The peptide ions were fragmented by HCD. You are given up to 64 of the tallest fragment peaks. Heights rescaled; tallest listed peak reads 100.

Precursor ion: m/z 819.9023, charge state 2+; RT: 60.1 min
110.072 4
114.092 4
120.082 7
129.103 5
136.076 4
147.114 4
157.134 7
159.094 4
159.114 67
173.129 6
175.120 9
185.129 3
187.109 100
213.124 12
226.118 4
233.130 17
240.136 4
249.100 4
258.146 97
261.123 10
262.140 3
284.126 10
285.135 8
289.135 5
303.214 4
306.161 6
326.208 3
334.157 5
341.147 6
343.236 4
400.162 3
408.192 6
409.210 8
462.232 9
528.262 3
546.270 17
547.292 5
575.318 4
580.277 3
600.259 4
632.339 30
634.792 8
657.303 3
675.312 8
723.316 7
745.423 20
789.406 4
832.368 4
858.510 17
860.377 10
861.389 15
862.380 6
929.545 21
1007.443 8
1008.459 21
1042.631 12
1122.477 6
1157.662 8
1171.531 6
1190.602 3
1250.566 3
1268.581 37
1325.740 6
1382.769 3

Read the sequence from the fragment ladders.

For the precursor at m/z 819.9023 in charge state 2+, the neutral mass is 1637.790 Da.

y series | from C-terminus | start H2O + H+ (19.018):
y1 147.114: +128.096 = K
y2 262.140: +115.026 = D
y3 409.210: +147.070 = F
y4 546.270: +137.060 = H
y5 675.312: +129.042 = E
y6 861.389: +186.077 = W
y7 1008.459: +147.070 = F
y8 1171.531: +163.072 = Y
y9 1268.581: +97.050 = P
From: last y ion; to: whole peptide (MH+); difference: 370.22 = unidentified residues

The b ions, taken from the N-terminus, build up from a proton (1.007):
b2 187.109: +186.102 = maybe S + V; order not shown
b3 258.146: +71.037 = A

b 258.146 plus y 1268.581 differs from the neutral mass plus two protons by 113.08 = L/I

What the steps support is [gap 186.102]ALPYFWEHFDK; they leave the rest open. L is written for L/I.

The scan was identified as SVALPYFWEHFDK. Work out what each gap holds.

186.102 Da is SV, whose residues add up to 186.100.
Its calculated mass is 1637.788 Da, and the precursor gives 1637.790.

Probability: 0.99
Assigned peaks:
mz,ion
110.072,immonium H
120.082,immonium F
129.103,y1-H2O
136.076,immonium Y
147.114,y1
157.134,internal AL-CO
159.094,immonium W
159.114,a2
185.129,internal AL
187.109,b2
233.130,internal PY-CO
240.136,b3-H2O
258.146,b3
261.123,internal PY
262.140,y2
285.135,internal HF
306.161,internal FW-CO
334.157,internal FW
400.162,internal HFD
408.192,internal PYF
409.210,y3
528.262,y4-H2O
546.270,y4
600.259,internal FWEH
634.792,y9 2+
657.303,y5-H2O
675.312,y5
723.316,internal PYFWE
860.377,internal PYFWEH
861.389,y6
1008.459,y7
1171.531,y8
1250.566,y9-H2O
1268.581,y9